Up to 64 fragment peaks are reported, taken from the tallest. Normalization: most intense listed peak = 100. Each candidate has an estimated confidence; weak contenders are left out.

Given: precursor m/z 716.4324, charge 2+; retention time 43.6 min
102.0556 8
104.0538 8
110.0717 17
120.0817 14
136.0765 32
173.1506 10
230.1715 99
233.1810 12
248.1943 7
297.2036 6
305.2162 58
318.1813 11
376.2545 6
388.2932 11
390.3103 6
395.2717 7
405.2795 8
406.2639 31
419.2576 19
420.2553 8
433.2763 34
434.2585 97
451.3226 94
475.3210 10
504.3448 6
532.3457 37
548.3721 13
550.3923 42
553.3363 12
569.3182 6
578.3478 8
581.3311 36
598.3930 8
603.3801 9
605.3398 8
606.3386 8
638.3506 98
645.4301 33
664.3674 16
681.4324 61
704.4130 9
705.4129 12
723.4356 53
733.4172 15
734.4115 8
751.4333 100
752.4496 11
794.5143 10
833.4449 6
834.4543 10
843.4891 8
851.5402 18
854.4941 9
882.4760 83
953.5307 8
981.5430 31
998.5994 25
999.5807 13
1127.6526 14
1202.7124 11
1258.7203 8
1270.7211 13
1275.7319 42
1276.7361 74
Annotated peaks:
451.3226  y1 +K[TMTpro]
550.3923  y2 +V
681.4324  y3 +M
794.5143  y4 +I
851.5402  y5 +G
998.5994  y6 +F
434.2585  b1 +[TMTpro]-E
581.3311  b2 +F
638.3506  b3 +G
751.4333  b4 +I
882.4760  b5 +M
981.5430  b6 +V
733.4172  b4-H2O
406.2639  a1
553.3363  a2
723.4356  a4
318.1813  int FGI
102.0556  E immonium
104.0538  M immonium
120.0817  F immonium
305.2162  cleaved tag
Peptide matches:
1) [TMTpro]-EFGIMVK[TMTpro] [0.99]
Chemical formula: C54[13C]14H112N10[15N]4O16S
Calculated monoisotopic mass: 1430.8453 Da
Precursor mass error: +3.5 ppm
Bonds covered: 6 of 6
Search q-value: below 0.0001
Observed mass: 1430.850 Da

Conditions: Organism: Mus musculus. Sample conditions: material: medial prefrontal cortex. The proteins were cleaved with trypsin. MS instrument: Orbitrap Fusion Lumos.